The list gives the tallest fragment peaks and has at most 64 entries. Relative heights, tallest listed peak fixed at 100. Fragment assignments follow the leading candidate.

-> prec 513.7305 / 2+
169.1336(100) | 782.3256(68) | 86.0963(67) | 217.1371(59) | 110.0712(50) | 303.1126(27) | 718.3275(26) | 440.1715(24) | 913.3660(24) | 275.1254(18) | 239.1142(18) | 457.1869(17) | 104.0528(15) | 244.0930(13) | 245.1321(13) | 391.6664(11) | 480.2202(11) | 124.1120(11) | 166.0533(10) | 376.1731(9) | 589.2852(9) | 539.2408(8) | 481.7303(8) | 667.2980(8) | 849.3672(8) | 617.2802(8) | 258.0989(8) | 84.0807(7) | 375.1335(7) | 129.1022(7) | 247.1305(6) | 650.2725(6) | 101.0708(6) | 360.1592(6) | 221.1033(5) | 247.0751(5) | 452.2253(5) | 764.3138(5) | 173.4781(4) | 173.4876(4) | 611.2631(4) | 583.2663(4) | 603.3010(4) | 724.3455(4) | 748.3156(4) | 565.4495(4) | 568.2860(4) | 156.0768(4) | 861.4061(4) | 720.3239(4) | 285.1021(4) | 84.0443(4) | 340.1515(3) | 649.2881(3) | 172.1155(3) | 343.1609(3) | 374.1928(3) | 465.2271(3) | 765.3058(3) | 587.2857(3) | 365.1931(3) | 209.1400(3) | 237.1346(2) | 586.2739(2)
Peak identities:
- y1 +M[Oxidation], 166.0533
- y2 +H, 303.1126
- y3 +H, 440.1715
- y4 +V, 539.2408
- y5 +Q, 667.2980
- y6 +D, 782.3256
- y6++, 391.6664
- y7 +M, 913.3660
- y7++, 457.1869
- b2 +LM, 245.1321
- b3 +D, 360.1592
- b5 +QV, 587.2857
- b6 +H, 724.3455
- b7 +H, 861.4061
- y2-CH4SO, 239.1142
- y2-H2O, 285.1021
- y3-CH4SO, 376.1731
- y5-CH4SO, 603.3010
- y5-NH3, 650.2725
- y6-CH4SO, 718.3275
- y6-H2O, 764.3138
- y6-NH3, 765.3058
- y7-CH4SO, 849.3672
- a2, 217.1371
- p-CH4SO++, 481.7303
- VH-CO internal, 209.1400
- VH internal, 237.1346
- DQ internal, 244.0930
- MD internal, 247.0751
- HH-CO internal, 247.1305
- HH internal, 275.1254
- DQV internal, 343.1609
- QVH internal, 365.1931
- VHH internal, 374.1928
- MDQ internal, 375.1335
- DQVH internal, 480.2202
- immonium Q-NH3, 84.0443
- immonium L/I, 86.0963
- immonium Q, 101.0708
- immonium M, 104.0528
- immonium H, 110.0712
Potential peptides:
1. LMDQVHHM[Oxidation] - very high, 99%
Mods: oxidation on M8; Precursor error: +4.1 ppm; Explained intensity: 74%; Cleavages seen: 7 of 7; Protein: S100P-binding protein (S100PBP, Q96BU1); Position in protein: 350-357; Taxon: Homo sapiens; Order not shown by the fragments: none

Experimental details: The sample was sourced from Homo sapiens. The sample: run type: fraction series; strain: SK-N-MC expressing HLA-A*02:01; material: cells; health: Ewing sarcoma; treatment: interferon gamma; dose: 100 IU/mL; time: 24 h; extract: HLA class I peptides (bb7.2 immunoprecipitation); fraction: 5. Digestion: none; peptides measured without protease treatment. For these measurements the instrument was Orbitrap Fusion and fragmentation was done by HCD.